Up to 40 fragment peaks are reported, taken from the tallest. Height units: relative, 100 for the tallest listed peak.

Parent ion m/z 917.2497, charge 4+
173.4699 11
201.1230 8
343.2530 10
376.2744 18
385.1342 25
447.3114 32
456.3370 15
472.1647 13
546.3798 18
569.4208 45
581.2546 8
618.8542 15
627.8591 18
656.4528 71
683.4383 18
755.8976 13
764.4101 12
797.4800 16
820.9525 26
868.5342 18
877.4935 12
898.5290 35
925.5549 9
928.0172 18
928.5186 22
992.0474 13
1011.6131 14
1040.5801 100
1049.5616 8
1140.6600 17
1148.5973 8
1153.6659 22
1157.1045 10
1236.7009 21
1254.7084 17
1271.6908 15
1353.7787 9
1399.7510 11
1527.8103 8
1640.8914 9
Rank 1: (+229.16)-ILISPDGDITVTNDGATILQQMEITNHVAK(+229.16)
Estimated confidence: 0.99
Competing matches: none found
Calculated monoisotopic mass: 3664.9752 Da
Mass error: -1.5 ppm
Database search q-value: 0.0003
Source protein: T-complex protein 1 subunit epsilon (CTHT_0044220, G0S918)
Order taken from the database: P5-D6, T12-N13, G15-A16
Assignments:
mz,ion
376.2744,y1 +K(+229.16)
447.3114,y2 +A
546.3798,y3 +V
683.4383,y4 +H
797.4800,y5 +N
898.5290,y6 +T
1011.6131,y7 +I
1140.6600,y8 +E
1271.6908,y9 +M
1399.7510,y10 +Q
1527.8103,y11 +Q
764.4101,y11^2+
1640.8914,y12 +L
820.9525,y12^2+
877.4935,y13^2+ +I
928.0172,y14^2+ +T
992.0474,y16^2+ +GA
1049.5616,y17^2+ +D
1157.1045,y19^2+ +TN
343.2530,b1 +(+229.16)-I
456.3370,b2 +L
569.4208,b3 +I
656.4528,b4 +S
868.5342,b6 +PD
925.5549,b7 +G
1040.5801,b8 +D
1153.6659,b9 +I
1254.7084,b10 +T
1353.7787,b11 +V
755.8976,y11-NH3^2+
1148.5973,y19-NH3^2+
1236.7009,b10-H2O
201.1230,IS internal
385.1342,PDGD internal
928.5186,y14^2+ iso1

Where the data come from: The sample was prepared from Thermochaetoides thermophila. The sample: strain: CGMCC 3.17990; material: mycelium; medium: CCM medium; time: 3 days growth; temperature: 30, 50 and 55 °C mixed in one TMT set; fraction: 8. Cleavage enzyme: trypsin. The peptide ions were fragmented by HCD; the mass spectrometer was Q Exactive Plus.